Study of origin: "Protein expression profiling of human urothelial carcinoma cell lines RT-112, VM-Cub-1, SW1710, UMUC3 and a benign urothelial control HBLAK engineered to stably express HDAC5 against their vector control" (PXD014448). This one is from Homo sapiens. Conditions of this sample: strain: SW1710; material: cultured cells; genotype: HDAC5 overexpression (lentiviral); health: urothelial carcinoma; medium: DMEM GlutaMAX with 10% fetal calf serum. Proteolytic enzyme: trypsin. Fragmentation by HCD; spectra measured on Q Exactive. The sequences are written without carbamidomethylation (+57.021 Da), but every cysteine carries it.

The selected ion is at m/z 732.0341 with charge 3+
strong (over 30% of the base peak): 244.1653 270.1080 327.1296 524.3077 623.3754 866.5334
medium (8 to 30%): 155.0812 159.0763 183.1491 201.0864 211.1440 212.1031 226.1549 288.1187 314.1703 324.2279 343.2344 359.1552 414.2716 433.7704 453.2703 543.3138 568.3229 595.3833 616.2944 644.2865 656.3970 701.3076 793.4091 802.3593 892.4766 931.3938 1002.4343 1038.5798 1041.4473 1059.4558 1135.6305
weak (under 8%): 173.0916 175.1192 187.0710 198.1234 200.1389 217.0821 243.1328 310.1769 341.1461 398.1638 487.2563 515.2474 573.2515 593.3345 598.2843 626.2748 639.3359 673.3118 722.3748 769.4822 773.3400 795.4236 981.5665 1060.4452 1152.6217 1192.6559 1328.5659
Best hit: ASEAKEGEEAGPGDPLLEAVPK, 0.99
Modified residues: none; Calculated mass: 2193.0801 Da; Explained intensity: 84%; Cleavages seen: 19 of 21; Protein: Hsp90 co-chaperone Cdc37 (CDC37, Q16543); Protein positions: 348-369; Taxon: Homo sapiens
Explained peaks: 155.0812 int GP; 159.0763 b2; 173.0916 int EA-CO; 183.1491 int PL-CO; 187.0710 int EG; 200.1389 int AK; 201.0864 int EA; 211.1440 int PL; 212.1031 int GPG; 217.0821 int SE; 226.1549 y2-H2O; 243.1328 int LE; 244.1653 y2; 270.1080 b3-H2O; 288.1187 b3; 314.1703 int LEA; 324.2279 int PLL; 327.1296 int GPGD; 341.1461 b4-H2O; 343.2344 y3; 359.1552 b4; 414.2716 y4; 433.7704 y8 2+; 453.2703 int PLLE; 487.2563 b5; 524.3077 int PLLEA; 543.3138 y5; 568.3229 y11 2+; 598.2843 b6-H2O; 616.2944 b6; 623.3754 int PLLEAV; 656.3970 y6; 673.3118 b7; 769.4822 y7; 802.3593 b8; 866.5334 y8; 931.3938 b9; 981.5665 y9; 1002.4343 b10; 1038.5798 y10; 1041.4473 b11-H2O; 1059.4558 b11; 1135.6305 y11; 1192.6559 y12; 1328.5659 b14